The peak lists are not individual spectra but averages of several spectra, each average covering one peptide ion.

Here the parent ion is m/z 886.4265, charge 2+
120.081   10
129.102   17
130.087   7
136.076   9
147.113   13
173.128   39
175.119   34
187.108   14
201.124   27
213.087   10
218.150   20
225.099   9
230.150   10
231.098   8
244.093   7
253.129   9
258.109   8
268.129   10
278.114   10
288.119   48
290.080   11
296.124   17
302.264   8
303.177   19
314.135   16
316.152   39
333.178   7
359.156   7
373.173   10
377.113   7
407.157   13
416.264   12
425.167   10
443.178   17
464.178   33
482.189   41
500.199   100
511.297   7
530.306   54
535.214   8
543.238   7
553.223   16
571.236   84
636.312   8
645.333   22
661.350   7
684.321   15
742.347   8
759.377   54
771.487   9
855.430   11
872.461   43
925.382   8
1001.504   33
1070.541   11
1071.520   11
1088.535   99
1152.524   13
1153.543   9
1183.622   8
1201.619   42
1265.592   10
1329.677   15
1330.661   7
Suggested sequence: Q[Gln->pyro-Glu]TTEGALSEINN[Deamidated]NLQR
Match confidence: 95%
Not ruled out: none found
Modified residues: cyclisation to pyroglutamate on Q1 and deamidation on N12; Calculated monoisotopic mass: 1770.8384 Da; Bond coverage: 14 of 15; From protein: Flagellin (fliC, P04949); Location: 76-91; Protein's organism: Escherichia coli
Ions assigned:
* 175.119 = y1
* 303.177 = y2
* 416.264 = y3
* 530.306 = y4
* 645.333 = y5
* 759.377 = y6
* 872.461 = y7
* 1001.504 = y8
* 1088.535 = y9
* 1201.619 = y10
* 1329.677 = y12
* 213.087 = b2
* 314.135 = b3
* 443.178 = b4
* 500.199 = b5
* 571.236 = b6
* 684.321 = b7
* 742.347 = y6-NH3
* 855.430 = y7-NH3
* 296.124 = b3-H2O
* 425.167 = b4-H2O
* 482.189 = b5-H2O
* 553.223 = b6-H2O
* 543.238 = a6
* 173.128 = internal LS-CO
* 201.124 = internal LS
* 231.098 = internal TE
* 258.109 = internal EGA
* 288.119 = internal TEG
* 359.156 = internal TEGA
* 1330.661 = y12 isotope

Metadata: Derived from Escherichia coli. The experiment used HCD for fragmentation.